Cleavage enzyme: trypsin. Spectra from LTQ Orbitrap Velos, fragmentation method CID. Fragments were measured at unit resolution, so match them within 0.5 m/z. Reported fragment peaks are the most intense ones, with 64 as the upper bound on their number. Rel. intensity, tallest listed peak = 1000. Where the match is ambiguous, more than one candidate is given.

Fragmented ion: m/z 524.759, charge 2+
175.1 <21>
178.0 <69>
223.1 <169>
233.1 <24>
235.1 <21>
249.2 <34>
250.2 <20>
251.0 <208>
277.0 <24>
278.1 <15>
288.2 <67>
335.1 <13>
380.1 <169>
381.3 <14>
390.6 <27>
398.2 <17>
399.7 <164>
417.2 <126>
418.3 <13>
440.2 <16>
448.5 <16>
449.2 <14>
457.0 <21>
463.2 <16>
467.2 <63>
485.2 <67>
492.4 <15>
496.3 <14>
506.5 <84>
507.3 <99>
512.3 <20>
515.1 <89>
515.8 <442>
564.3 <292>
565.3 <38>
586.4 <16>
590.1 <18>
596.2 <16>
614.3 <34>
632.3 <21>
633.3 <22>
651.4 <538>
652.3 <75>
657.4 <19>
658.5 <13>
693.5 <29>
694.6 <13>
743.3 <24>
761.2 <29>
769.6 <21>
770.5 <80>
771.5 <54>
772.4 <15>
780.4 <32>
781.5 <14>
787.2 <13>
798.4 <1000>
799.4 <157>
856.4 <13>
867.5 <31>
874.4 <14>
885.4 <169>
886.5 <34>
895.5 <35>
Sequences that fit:
  YSFSFELR | confident, 99%
Modifications: none
Formula: C50H69N11O14
Backbone bonds with an ion: 7 of 7
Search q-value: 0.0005
Measured neutral mass: 1047.503 Da
Annotation: 175.1 [y1]; 223.1 [a2]; 233.1 [b2-H2O]; 251.0 [b2]; 288.2 [y2]; 380.1 [b3-H2O]; 381.3 [b3-H2O 13C]; 399.7 [y6 2+]; 417.2 [y3]; 418.3 [y3 13C]; 467.2 [b4-H2O]; 485.2 [b4]; 515.8 [p-H2O 2+]; 564.3 [y4]; 565.3 [y4 13C]; 614.3 [b5-H2O]; 632.3 [b5]; 633.3 [y5-H2O]; 651.4 [y5]; 652.3 [y5 13C]; 743.3 [b6-H2O]; 761.2 [b6]; 780.4 [y6-H2O]; 781.5 [y6-H2O 13C]; 798.4 [y6]; 799.4 [y6 13C]; 874.4 [b7]; 885.4 [y7]; 886.5 [y7 13C]